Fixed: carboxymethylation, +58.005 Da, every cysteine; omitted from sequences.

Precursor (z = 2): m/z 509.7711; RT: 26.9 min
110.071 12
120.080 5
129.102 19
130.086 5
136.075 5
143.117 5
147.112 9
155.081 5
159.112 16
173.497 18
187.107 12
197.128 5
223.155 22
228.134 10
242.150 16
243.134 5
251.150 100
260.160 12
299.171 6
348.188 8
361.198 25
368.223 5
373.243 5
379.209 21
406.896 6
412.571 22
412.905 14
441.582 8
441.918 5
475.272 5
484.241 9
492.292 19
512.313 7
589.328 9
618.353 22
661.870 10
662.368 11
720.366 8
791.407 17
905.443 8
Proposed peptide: INAMQISNK
ID confidence: high, 90%
Runners-up: none close
Modifications: none | Theoretical neutral mass: 1017.5277 Da | Error: -0.1 ppm | Explained intensity: 18%
Assignments: 129.102 = y1-H2O | 130.086 = y1-NH3 | 147.112 = y1 | 228.134 = b2 | 299.171 = b3 | 348.188 = y3 | 589.328 = y5 | 720.366 = y6 | 791.407 = y7 | 905.443 = y8

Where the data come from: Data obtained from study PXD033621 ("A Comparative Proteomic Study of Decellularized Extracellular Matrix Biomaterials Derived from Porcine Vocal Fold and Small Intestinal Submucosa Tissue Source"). Species sampled: Sus scrofa. The sample: material: vocal fold; treatment: decellularized. The proteins underwent trypsin digestion. What were the spectra measured on? Orbitrap Fusion.